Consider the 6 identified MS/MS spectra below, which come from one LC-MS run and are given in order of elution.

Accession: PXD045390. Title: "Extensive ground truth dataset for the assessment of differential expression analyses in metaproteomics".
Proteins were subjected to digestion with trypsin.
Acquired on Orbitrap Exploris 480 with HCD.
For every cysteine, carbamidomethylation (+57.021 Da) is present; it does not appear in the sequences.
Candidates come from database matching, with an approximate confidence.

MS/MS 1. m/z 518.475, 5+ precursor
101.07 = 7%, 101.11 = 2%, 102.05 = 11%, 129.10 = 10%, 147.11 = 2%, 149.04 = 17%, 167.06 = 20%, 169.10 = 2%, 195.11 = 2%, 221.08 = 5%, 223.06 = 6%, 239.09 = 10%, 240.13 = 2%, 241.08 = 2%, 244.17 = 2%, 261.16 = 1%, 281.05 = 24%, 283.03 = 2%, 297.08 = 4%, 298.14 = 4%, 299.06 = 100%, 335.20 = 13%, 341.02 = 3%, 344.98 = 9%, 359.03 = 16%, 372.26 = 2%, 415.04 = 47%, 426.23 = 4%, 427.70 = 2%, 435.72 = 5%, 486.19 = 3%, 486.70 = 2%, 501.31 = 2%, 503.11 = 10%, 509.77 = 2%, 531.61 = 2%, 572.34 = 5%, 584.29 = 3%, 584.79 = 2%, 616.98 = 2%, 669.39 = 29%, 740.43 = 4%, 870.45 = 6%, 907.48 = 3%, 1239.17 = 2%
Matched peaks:
| m/z | ion |
|---|---|
| 669.39 | y_6 |
| 335.20 | y_6++ |
| 102.05 | immonium E |
| 129.10 | y_1-H2O |
| 101.07 | immonium Q |
| 870.45 | b_7 |
| 435.72 | b_7++ |
| 572.34 | y_5 |
| 740.43 | y_7 |
| 426.23 | y_8-H2O++ |
| 584.29 | b_10++ |
| 244.17 | y_2 |
| 147.11 | y_1 |
| 372.26 | y_3 |
| 616.98 | b_16+++ |
| 501.31 | y_4 |
| 101.11 | immonium K |
Peptide call: RKQQEEAPAEKPAQQEAPAEKPK, 90%

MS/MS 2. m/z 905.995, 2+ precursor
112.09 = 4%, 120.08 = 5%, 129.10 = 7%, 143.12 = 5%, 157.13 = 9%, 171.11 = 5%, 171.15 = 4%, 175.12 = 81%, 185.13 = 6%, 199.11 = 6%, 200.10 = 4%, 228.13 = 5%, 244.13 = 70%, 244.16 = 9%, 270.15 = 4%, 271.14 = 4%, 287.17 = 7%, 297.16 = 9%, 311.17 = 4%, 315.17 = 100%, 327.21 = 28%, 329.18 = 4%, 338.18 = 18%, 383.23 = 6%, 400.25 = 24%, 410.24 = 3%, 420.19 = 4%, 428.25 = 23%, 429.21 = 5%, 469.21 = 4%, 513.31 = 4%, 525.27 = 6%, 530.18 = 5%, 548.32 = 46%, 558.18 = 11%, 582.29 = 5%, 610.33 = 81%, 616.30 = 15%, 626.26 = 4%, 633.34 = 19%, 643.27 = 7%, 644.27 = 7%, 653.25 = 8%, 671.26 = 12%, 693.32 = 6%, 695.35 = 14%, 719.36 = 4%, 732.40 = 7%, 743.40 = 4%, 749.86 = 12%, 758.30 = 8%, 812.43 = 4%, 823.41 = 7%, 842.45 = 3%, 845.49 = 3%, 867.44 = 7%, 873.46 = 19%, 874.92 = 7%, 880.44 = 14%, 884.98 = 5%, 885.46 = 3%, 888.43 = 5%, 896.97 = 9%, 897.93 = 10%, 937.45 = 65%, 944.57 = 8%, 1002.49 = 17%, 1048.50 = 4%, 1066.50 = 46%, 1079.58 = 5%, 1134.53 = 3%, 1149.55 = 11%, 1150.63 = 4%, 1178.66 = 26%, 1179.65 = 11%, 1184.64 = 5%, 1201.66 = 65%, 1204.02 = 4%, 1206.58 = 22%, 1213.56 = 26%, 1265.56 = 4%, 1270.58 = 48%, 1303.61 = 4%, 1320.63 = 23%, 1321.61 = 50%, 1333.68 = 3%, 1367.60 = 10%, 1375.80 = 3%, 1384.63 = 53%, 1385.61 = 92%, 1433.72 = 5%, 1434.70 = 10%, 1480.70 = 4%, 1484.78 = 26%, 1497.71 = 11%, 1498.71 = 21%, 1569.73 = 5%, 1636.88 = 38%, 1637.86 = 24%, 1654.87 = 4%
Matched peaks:
| m/z | ion |
|---|---|
| 610.33 | b_6 |
| 175.12 | y_1 |
| 1201.66 | y_10 |
| 1636.88 | b_15 |
| 327.21 | b_3 |
| 1484.78 | y_13 |
| 1178.66 | b_11 |
| 633.34 | y_5 |
| 616.30 | y_5-NH3 |
| 944.57 | y_8 |
| 867.44 | b_8 |
| 732.40 | y_6 |
| 120.08 | immonium F |
| 1079.58 | b_10 |
| 171.11 | b_2 |
| 1184.64 | y_10-NH3 |
| 143.12 | a_2 |
| 420.19 | y_3-NH3 |
| 112.09 | immonium R-NH3 |
| 812.43 | y_14-NH3++ |
| 845.49 | y_7 |
Peptide call: AVRPADQEVLVPVFDR, 99%

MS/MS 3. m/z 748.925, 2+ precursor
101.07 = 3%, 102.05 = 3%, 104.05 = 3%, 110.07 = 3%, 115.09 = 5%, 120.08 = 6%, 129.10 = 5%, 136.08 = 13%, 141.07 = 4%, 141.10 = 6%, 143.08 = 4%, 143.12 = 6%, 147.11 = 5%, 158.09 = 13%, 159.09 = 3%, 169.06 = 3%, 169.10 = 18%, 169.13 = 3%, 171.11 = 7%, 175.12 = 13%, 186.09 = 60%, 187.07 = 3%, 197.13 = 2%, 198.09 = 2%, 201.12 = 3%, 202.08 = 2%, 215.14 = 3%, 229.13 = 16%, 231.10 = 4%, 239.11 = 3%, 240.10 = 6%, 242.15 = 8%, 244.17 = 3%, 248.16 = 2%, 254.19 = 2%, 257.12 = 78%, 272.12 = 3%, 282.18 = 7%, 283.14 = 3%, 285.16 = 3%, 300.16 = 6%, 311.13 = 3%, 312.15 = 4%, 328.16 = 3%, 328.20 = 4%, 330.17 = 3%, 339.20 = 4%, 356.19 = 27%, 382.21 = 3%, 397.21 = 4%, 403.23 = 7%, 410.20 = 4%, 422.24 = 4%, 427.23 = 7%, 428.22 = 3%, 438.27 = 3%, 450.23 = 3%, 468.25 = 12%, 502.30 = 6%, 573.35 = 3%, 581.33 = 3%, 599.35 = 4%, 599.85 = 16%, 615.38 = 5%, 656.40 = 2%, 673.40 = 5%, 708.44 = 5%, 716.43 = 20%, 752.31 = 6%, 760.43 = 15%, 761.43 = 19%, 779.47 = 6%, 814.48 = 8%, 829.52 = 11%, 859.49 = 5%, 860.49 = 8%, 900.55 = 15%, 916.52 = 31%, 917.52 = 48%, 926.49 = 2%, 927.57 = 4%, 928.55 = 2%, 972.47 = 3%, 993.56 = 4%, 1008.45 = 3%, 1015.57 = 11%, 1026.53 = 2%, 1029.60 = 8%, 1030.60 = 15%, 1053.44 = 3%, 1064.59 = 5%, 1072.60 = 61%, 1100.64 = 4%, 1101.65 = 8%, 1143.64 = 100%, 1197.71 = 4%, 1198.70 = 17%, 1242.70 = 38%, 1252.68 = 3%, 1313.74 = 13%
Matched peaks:
| m/z | ion |
|---|---|
| 916.52 | y_9 |
| 229.13 | y_2-NH3 |
| 760.43 | y_7 |
| 158.09 | y_1-NH3 |
| 175.12 | y_1 |
| 468.25 | b_5 |
| 1029.60 | y_10 |
| 300.16 | b_3 |
| 673.40 | y_6 |
| 859.49 | y_8 |
| 599.35 | y_12++ |
| 1100.64 | y_11 |
| 397.21 | b_4 |
| 450.23 | b_5-H2O |
| 581.33 | b_6 |
| 169.06 | b_2-H2O |
| 187.07 | b_2 |
Peptide call: ADLPAIGVSTVLNAR, 99%
Likely interfering peptide: NAAVAGDAITLVLDR, charge 2, m/z 749.92; its peaks: b_2 186.09, b_3 257.12, b_4 356.19, y_3 403.23, b_5 427.23, y_4 502.30, y_5 615.38, y_6 716.43, y_7 829.52, y_8 900.55, y_9 1015.57, y_10 1072.60, y_11 1143.64, y_12 1242.70, y_13 1313.74

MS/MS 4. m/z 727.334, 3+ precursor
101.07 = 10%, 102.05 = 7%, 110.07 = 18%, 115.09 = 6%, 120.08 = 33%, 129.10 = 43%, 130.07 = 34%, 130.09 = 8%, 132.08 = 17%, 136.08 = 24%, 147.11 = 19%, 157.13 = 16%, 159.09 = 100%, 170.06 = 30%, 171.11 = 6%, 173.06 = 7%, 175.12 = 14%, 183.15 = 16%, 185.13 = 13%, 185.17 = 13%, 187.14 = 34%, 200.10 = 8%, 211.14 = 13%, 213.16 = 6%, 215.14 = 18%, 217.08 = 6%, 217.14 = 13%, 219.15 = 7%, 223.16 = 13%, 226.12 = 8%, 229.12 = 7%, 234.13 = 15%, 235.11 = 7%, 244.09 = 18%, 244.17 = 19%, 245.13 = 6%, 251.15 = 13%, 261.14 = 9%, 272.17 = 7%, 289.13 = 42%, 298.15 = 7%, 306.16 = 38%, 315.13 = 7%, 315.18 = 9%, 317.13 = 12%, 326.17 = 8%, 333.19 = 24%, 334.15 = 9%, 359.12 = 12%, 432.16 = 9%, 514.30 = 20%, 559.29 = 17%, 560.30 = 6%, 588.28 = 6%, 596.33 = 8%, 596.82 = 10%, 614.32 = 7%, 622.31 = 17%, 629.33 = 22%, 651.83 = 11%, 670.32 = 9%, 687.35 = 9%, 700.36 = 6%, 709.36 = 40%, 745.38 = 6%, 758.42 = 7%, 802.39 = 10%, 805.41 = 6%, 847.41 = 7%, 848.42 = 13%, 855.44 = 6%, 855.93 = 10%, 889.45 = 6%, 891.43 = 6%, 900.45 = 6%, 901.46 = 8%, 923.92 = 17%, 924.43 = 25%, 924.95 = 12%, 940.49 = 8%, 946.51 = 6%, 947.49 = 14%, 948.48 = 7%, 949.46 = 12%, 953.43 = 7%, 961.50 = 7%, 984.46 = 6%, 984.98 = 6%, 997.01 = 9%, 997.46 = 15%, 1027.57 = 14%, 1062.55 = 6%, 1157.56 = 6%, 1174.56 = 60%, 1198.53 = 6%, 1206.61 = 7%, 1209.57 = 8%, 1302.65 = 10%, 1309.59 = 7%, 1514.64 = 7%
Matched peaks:
| m/z | ion |
|---|---|
| 159.09 | immonium W |
| 1174.56 | y_9 |
| 129.10 | y_1-H2O |
| 306.16 | a_2 |
| 120.08 | immonium F |
| 924.43 | y_14++ 13C |
| 333.19 | y_2 |
| 147.11 | y_1 |
| 559.29 | y_4 |
| 923.92 | y_14++ |
| 997.46 | y_15++ |
| 359.12 | int DEN |
| 651.83 | y_10++ |
| 101.07 | immonium Q |
| 1302.65 | y_10 |
| 687.35 | y_5 |
| 670.32 | y_5-NH3 |
| 334.15 | b_2 |
| 315.18 | y_2-H2O |
| 130.09 | y_1-NH3 |
| 102.05 | immonium E |
Peptide call: WFDENWKPQFDQPEWK, 99%

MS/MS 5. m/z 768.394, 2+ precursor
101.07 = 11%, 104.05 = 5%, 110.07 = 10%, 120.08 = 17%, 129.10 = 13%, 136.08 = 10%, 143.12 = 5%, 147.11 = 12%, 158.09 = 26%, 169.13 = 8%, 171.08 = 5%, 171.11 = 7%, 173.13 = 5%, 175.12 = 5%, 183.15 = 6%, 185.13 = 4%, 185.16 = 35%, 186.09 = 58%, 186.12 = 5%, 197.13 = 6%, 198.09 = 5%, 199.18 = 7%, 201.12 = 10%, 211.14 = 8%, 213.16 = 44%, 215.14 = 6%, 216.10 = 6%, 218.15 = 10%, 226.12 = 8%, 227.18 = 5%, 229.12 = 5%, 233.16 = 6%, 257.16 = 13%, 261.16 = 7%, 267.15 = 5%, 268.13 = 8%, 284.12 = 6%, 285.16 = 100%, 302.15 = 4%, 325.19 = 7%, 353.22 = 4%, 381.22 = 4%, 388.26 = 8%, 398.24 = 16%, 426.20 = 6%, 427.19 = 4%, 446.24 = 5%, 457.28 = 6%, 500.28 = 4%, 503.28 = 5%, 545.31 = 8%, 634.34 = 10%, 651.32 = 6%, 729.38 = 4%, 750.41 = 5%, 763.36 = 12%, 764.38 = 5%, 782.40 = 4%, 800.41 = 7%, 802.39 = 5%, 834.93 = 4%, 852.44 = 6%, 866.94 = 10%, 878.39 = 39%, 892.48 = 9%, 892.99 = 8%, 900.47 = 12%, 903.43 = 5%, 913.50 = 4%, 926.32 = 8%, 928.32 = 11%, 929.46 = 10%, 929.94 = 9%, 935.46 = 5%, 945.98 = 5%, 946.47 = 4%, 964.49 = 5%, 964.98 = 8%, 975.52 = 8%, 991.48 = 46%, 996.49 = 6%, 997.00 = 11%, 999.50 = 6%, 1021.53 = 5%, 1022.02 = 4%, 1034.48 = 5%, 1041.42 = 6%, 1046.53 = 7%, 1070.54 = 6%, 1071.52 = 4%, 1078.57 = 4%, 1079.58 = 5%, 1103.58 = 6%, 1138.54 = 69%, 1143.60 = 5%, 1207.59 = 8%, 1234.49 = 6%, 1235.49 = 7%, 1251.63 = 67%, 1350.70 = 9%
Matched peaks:
| m/z | ion |
|---|---|
| 285.16 | b_3 |
| 1138.54 | y_10 |
| 1251.63 | y_11 |
| 186.09 | b_2 |
| 991.48 | y_9 |
| 213.16 | int VL |
| 878.39 | y_8 |
| 185.16 | int VL-CO |
| 158.09 | a_2 |
| 120.08 | immonium F |
| 398.24 | b_4 |
| 129.10 | y_1-H2O |
| 257.16 | a_3 |
| 147.11 | y_1 |
| 763.36 | y_7 |
| 218.15 | y_2 |
| 201.12 | y_2-NH3 |
| 1350.70 | y_12 |
| 268.13 | b_3-NH3 |
| 388.26 | y_4 |
| 545.31 | b_5 |
| 261.16 | int LF |
| 171.11 | int AV |
| 233.16 | int LF-CO |
| 503.28 | y_5 |
| 229.12 | int LD |
| 143.12 | int AV-CO |
| 104.05 | immonium M |
| 267.15 | b_3-H2O |
| 381.22 | b_4-NH3 |
Peptide call: NAVLFLDEMDAVAK, 99%

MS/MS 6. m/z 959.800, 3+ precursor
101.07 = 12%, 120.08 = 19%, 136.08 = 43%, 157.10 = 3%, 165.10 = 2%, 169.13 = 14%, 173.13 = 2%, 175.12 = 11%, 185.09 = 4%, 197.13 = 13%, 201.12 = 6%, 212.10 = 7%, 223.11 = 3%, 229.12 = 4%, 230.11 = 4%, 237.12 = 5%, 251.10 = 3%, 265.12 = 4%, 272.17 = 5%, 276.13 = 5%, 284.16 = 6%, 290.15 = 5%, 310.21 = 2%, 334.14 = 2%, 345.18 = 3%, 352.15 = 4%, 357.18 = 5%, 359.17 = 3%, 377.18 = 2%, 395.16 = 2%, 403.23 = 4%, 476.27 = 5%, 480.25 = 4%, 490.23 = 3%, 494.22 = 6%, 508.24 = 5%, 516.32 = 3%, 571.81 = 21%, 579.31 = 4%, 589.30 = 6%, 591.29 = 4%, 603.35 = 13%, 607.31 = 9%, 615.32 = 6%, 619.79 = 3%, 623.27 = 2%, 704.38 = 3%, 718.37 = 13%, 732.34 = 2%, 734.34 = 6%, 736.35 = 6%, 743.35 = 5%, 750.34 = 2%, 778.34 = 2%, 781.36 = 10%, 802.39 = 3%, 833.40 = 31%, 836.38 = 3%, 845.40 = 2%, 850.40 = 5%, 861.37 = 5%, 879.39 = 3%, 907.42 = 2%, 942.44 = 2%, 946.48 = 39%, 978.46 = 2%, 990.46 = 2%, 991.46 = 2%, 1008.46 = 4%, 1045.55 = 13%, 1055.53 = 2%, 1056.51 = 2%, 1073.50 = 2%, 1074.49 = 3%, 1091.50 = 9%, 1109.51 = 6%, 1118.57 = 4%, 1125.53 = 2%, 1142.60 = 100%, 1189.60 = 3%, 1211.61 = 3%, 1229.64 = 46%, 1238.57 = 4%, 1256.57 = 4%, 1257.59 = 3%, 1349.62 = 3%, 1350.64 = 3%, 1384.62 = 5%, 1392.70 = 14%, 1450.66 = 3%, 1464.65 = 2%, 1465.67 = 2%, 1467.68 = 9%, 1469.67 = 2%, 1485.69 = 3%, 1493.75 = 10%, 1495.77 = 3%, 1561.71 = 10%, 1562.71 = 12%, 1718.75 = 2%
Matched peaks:
| m/z | ion |
|---|---|
| 1142.60 | y_10 |
| 1229.64 | y_11 |
| 136.08 | immonium Y |
| 946.48 | y_8 |
| 833.40 | y_7 |
| 571.81 | y_10++ |
| 120.08 | immonium F |
| 1392.70 | y_12 |
| 169.13 | int PV-CO |
| 197.13 | int PV |
| 718.37 | y_6 |
| 603.35 | y_5 |
| 1045.55 | y_9 |
| 101.07 | immonium Q |
| 175.12 | y_1 |
| 1493.75 | y_13 |
| 607.31 | b_6 |
| 1467.68 | b_14-H2O |
| 1091.50 | b_11-H2O |
| 212.10 | int QT-H2O |
| 284.16 | int SPV |
| 589.30 | b_6-H2O |
| 615.32 | y_11++ |
| 1109.51 | b_11 |
| 736.35 | b_7 |
| 201.12 | b_2 |
| 508.24 | b_5 |
| 237.12 | int TY-CO |
| 850.40 | b_8 |
| 290.15 | y_2 |
| 1384.62 | b_13 |
| 276.13 | int FQ |
| 265.12 | int TY |
| 352.15 | int TYS |
| 1238.57 | b_12-H2O |
| 185.09 | int SP |
| 579.31 | a_6 |
| 403.23 | y_3 |
| 1256.57 | b_12 |
| 229.12 | int VE |
| 480.25 | a_5 |
| 230.11 | int QT |
| 1008.46 | b_10 |
| 345.18 | b_4 |
| 490.23 | b_5-H2O |
| 251.10 | int SY |
| 1485.69 | b_14 |
| 1211.61 | y_11-H2O |
| 359.17 | int TFQ-H2O |
| 516.32 | y_4 |
| 157.10 | int SP-CO |
| 223.11 | int SY-CO |
| 310.21 | int PVI |
| 395.16 | int SGSY |
| 907.42 | b_9 |
| 173.13 | a_2 |
| 334.14 | int TYS-H2O |
| 991.46 | b_10-H2O 13C |
| 990.46 | b_10-H2O |
| 1718.75 | b_16-NH3 |
| 377.18 | int TFQ |
Peptide call: LSGSYVENGTTFQTYSPVIDDSLLDR, 99%